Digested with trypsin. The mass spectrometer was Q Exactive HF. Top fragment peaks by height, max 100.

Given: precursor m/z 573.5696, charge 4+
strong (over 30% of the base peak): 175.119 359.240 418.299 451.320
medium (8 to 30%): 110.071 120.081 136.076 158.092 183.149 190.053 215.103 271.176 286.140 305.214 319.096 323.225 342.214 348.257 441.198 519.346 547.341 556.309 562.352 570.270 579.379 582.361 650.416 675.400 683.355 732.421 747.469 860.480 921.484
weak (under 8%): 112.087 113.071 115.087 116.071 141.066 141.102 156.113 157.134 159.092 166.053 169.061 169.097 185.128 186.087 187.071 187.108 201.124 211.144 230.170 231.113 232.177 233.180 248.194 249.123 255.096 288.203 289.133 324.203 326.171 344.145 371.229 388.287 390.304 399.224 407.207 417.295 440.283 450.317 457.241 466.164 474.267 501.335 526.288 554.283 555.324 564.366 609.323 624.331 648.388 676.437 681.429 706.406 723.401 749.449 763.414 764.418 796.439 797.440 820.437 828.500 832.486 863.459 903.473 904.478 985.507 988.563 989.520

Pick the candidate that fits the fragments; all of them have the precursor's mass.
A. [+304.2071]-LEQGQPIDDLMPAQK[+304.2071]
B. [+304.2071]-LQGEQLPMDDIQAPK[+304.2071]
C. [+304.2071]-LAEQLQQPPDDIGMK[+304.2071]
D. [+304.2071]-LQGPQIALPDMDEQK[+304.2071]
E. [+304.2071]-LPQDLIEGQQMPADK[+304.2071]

Selected: A, [+304.2071]-LEQGQPIDDLMPAQK[+304.2071].

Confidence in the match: 0.99
Fragment matches: 305.214 (tag ion) | 326.171 (int(PID)) | 344.145 (int(IDD)) | 390.304 (a1) | 418.299 (b1) | 441.198 (int(PIDD)) | 451.320 (y1) | 519.346 (a2) | 547.341 (b2) | 554.283 (int(PIDDL)) | 562.352 (y2-17) | 579.379 (y2) | 650.416 (y3) | 675.400 (b3) | 732.421 (b4) | 747.469 (y4) | 832.486 (a5) | 860.480 (b5)
Further peaks fit a co-eluting peptide: [+304.2071]-ITEDGTLLYTMR (3+, m/z 572.98): 175.119 (y1) | 407.207 (y3) | 570.270 (y4) | 648.388 (b3) | 683.355 (y5) | 763.414 (b4) | 796.439 (y6) | 820.437 (b5) | 921.484 (b6)